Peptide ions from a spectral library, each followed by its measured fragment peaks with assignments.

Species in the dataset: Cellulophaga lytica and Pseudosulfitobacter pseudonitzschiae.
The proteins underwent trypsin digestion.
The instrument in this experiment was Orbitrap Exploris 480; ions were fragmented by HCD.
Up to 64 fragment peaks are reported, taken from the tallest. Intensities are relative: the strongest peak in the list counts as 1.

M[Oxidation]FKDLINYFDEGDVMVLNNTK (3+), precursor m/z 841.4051
102.055; 0.08 immonium E
120.081; 0.62 immonium F
129.103; 0.18 y1-H2O
136.076; 0.81 immonium Y
147.114; 0.08 y1
201.124; 0.07
214.119; 0.12
228.135; 0.12 int IN
245.077; 0.13 int DE
248.162; 0.11 y2
250.118; 0.19 int NY-CO
263.104; 0.13 int FD
267.117; 0.09 a2
278.115; 0.12 int NY
283.145; 0.08
302.099; 0.16 int DEG
362.203; 0.18 y3
417.123; 0.20
425.178; 0.08
426.166; 0.17 int YFD
431.212; 0.13 b7-NH3 2+
439.725; 0.16 b7 2+
459.220; 0.16 y4-NH3
476.247; 0.58 y4
498.745; 0.10
507.261; 0.09
521.258; 0.24 b8 2+
538.232; 0.12 b4
540.206; 0.10
564.194; 0.14
572.294; 0.16
589.330; 0.89 y5
651.324; 0.31 b5
652.311; 0.18 b10 2+
688.402; 0.67 y6
700.404; 0.08 b6-CH4SO
764.404; 0.57 b6
802.417; 0.09 y7-NH3
802.859; 0.19 b13 2+
803.336; 0.10
819.442; 1.00 y7
852.372; 0.07 b14 2+
861.426; 0.14 b7-NH3
878.445; 0.80 b7
918.515; 0.31 y8
925.455; 0.08
963.475; 0.08
977.508; 0.11 b8-CH4SO
1021.487; 0.08
1024.490; 0.11 b8-NH3
1033.541; 0.24 y9
1041.514; 0.38 b8
1073.537; 0.08 y10-NH3
1090.562; 0.56 y10
1098.519; 0.24
1099.035; 0.17
1188.580; 0.15 b9
1189.565; 0.08
1219.609; 0.21 y11
1220.588; 0.10
1295.703; 0.12
1303.608; 0.15 b10
1334.631; 0.42 y12
1481.725; 0.13
Reliability: almost certain, 99%

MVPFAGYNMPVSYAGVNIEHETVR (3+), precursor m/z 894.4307
136.075; 0.31 immonium Y
158.101; 0.15
169.133; 0.13 int VP-CO
175.119; 0.10 y1
197.129; 0.11 int VP
203.121; 0.56 a2
217.134; 0.57 int PF-CO
231.117; 0.20 b2
245.129; 0.47 int PF
284.160; 0.13 int PVS
316.165; 0.37 int PFA
335.132; 0.11
375.236; 0.10 y3
447.215; 0.11
499.259; 0.11 y8 2+
504.283; 0.11 y4
508.255; 0.16
536.250; 0.15 int PFAGY
577.295; 0.15 y10 2+
605.272; 0.12
612.821; 0.11 y11 2+
633.282; 0.18
641.337; 0.30 y5
650.297; 0.17 int PFAGYN
705.333; 0.10
737.872; 0.15 y13 2+
770.424; 0.48
771.444; 0.30
776.373; 0.14
781.333; 0.42
812.061; 0.13
817.736; 0.75 y22 3+
818.708; 0.12
835.930; 1.00 y15 2+
853.352; 0.11
883.464; 0.18 y7
901.458; 0.22 y16 2+
958.473; 0.19 y17 2+
958.968; 0.26 y17 2+ M+1
966.573; 0.54
977.447; 0.12
997.507; 0.48 y8
1038.488; 0.10
1040.007; 0.10 y18 2+
1040.492; 0.13
1064.490; 0.10
1068.512; 0.56 y19 2+
1069.492; 0.24
1096.573; 0.14 y9
1104.043; 0.39 y20 2+
1105.021; 0.24
1129.623; 0.14
1151.530; 0.11
1152.527; 0.12
1153.592; 0.56 y10
1177.570; 0.13 y21 2+
1178.059; 0.21
1224.631; 0.31 y11
1225.672; 0.18
1226.076; 0.25
1226.599; 0.41
1387.703; 0.14 y12
1474.729; 0.21 y13
1670.860; 0.28 y15
Reliability: highly likely, 90%

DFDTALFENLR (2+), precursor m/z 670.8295
107.062; 0.02
119.843; 0.02
120.081; 0.14 immonium F
129.102; 0.02
136.076; 0.02
145.097; 0.02 int TA-CO
171.077; 0.02
173.093; 0.03 int TA
175.089; 0.04
175.119; 0.08 y1
189.088; 0.03
199.071; 0.04
217.080; 0.10
235.085; 0.02
235.108; 0.92 a2
242.114; 0.02
245.094; 0.02 b2-H2O
261.124; 0.02
263.103; 0.34 b2
270.109; 0.10 int DTA-H2O
286.178; 0.02 int TAL
288.118; 0.06 int DTA
288.202; 0.04 y2
306.146; 0.02
346.138; 0.04 int FDT-H2O
360.119; 0.03 b3-H2O
364.151; 0.04 int FDT
378.130; 0.22 b3
383.192; 0.02
385.137; 0.03
385.221; 0.02 y3-NH3
391.162; 0.03 int FEN
392.146; 0.02
401.204; 0.03 int DTAL
402.248; 0.14 y3
403.148; 0.02
404.146; 0.03
417.179; 0.04
445.174; 0.02
461.166; 0.17 b4-H2O
479.178; 0.13 b4
487.185; 0.03
504.214; 0.03
505.196; 0.02
513.279; 0.03 y4-H2O
514.189; 0.01
530.773; 0.03 y9-H2O 2+
531.289; 0.30 y4
532.204; 0.17 b5-H2O
550.216; 0.10 b5
642.406; 0.05
645.293; 0.03 b6-H2O
661.332; 0.03 y5-NH3
663.299; 0.04 b6
678.358; 0.95 y5
774.411; 0.03 y6-NH3
791.442; 1.00 y6
845.452; 0.02 y7-NH3
862.479; 0.63 y7
919.496; 0.02
963.527; 0.46 y8
1060.540; 0.10 y9-H2O
1078.553; 0.58 y9
1235.608; 0.02
Reliability: almost certain, 99%

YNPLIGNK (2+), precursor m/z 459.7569
129.102; 0.06 y1-H2O
130.086; 0.01 y1-NH3
136.076; 0.70 immonium Y
147.044; 0.04
147.113; 0.02 y1
167.045; 0.02
181.098; 0.02
183.149; 0.10 int PL-CO
191.082; 0.06
211.145; 0.13 int PL
219.077; 0.01
226.119; 0.01
233.092; 0.32
233.123; 0.01
250.119; 0.11 a2
261.087; 0.19 b2-NH3
261.156; 0.05 y2
278.114; 0.24 b2
283.141; 0.03
285.156; 0.01 int IGN
301.152; 0.01 y3-NH3
308.162; 0.01
318.177; 0.21 y3
321.203; 0.26 y6 2+
324.228; 0.03 int PLI
325.188; 0.01 int NPL
330.147; 0.01
340.193; 0.03
358.139; 0.02 b3-NH3
361.198; 0.08
381.249; 0.03 int PLIG
413.252; 0.01 y4-H2O
414.235; 0.02 y4-NH3
431.186; 0.01
431.262; 0.31 y4
443.231; 0.02
451.242; 0.02 prec-NH3 2+
467.300; 0.01
471.226; 0.01 b4-NH3
478.267; 0.03
488.242; 0.01
495.291; 0.04 int PLIGN
496.280; 0.03
513.301; 0.03
514.313; 0.01
527.321; 0.01 y5-NH3
544.346; 0.12 y5
606.356; 0.01
623.393; 0.04
624.374; 0.06 y6-NH3
641.398; 1.00 y6
738.421; 0.01 y7-NH3
755.442; 0.06 y7
766.409; 0.02
Reliability: almost certain, 99%

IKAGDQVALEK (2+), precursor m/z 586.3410
102.055; 0.06 immonium E
110.071; 0.08
129.102; 1.00 y1-H2O
130.087; 0.08 y1-NH3
136.075; 0.09
147.113; 0.22 y1
175.120; 0.11
186.124; 0.06
214.118; 0.04
228.134; 0.06
242.186; 0.10 b2
248.160; 0.04
249.159; 0.07
256.166; 0.05
258.144; 0.04 y2-H2O
276.155; 0.04 y2
277.154; 0.19
285.154; 0.03
292.166; 0.05
294.182; 0.04
301.188; 0.06
310.176; 0.44
327.204; 0.06
335.189; 0.03
389.239; 0.04 y3
402.278; 0.04
423.259; 0.07
433.245; 0.52
440.215; 0.04
447.243; 0.42
460.278; 0.07 y4
464.240; 0.05
466.232; 0.05
489.789; 0.15
503.787; 0.13
515.367; 0.03
521.282; 0.04 y10-NH3 2+
529.796; 0.42 y10 2+
539.308; 0.08
542.258; 0.03
568.270; 0.13
573.812; 0.03
576.777; 0.05
577.275; 0.07
582.818; 0.04
630.394; 0.04
638.331; 0.06
647.343; 0.11
682.312; 0.09
687.401; 0.04 y6
694.341; 0.04
708.346; 0.04
712.861; 0.04
747.372; 0.03
753.343; 0.28
756.414; 0.14
758.869; 0.03
759.438; 0.04
859.450; 0.14 y8
866.433; 0.13
893.473; 0.09
930.489; 0.72 y9
957.427; 0.10
1058.580; 0.05 y10
Reliability: almost certain, 99%

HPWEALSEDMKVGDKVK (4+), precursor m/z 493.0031
102.055; 0.08 immonium E
110.072; 0.08 immonium H
120.081; 0.04
129.102; 0.43 y1-H2O
130.066; 0.07
130.086; 0.08 y1-NH3
136.076; 0.06
147.113; 0.21 y1
159.092; 0.05 immonium W
171.076; 0.04
173.127; 0.04 int LS-CO
187.144; 0.15
189.087; 0.11 int SE-CO
201.124; 0.08 int LS
217.082; 0.13 int SE
235.119; 0.35 b2
246.182; 0.08 y2
261.627; 0.05
274.130; 0.05
284.140; 0.05 int PW
294.182; 0.06
311.144; 0.05 b5 2+
317.682; 0.08
332.109; 0.23 int SED
374.276; 0.09 y3
387.249; 0.06 y7 2+
400.220; 0.06 int KVGD
403.187; 0.15 b3-H2O
412.549; 0.05 y11 3+
421.194; 0.07 b3
452.769; 0.16 y8 2+
484.222; 0.05 int PWEA
510.282; 0.27 y9 2+
528.316; 0.05 y5-H2O
532.233; 0.11 b4-H2O
544.780; 0.06
545.274; 0.08
546.326; 0.26 y5
550.240; 0.33 b4
555.349; 0.05
556.357; 0.05
565.794; 0.11 y10-H2O 2+
574.804; 0.19 y10 2+
580.322; 0.04
593.283; 0.08 a5
603.268; 0.30 b5-H2O
609.315; 0.08 y11-H2O 2+
618.319; 1.00 y11 2+
621.279; 0.64 b5
637.820; 0.09
645.395; 0.25 y6
646.407; 0.11
674.860; 0.16 y12 2+
690.319; 0.08
710.380; 0.05 y13 2+
710.882; 0.06 y13 2+ M+1
716.355; 0.06 b6-H2O
734.361; 0.13 b6
764.943; 0.07
773.488; 0.14 y7
803.384; 0.04 b7-H2O
904.525; 0.07 y8
1019.557; 0.07 y9
1089.530; 0.06
Reliability: almost certain, 99%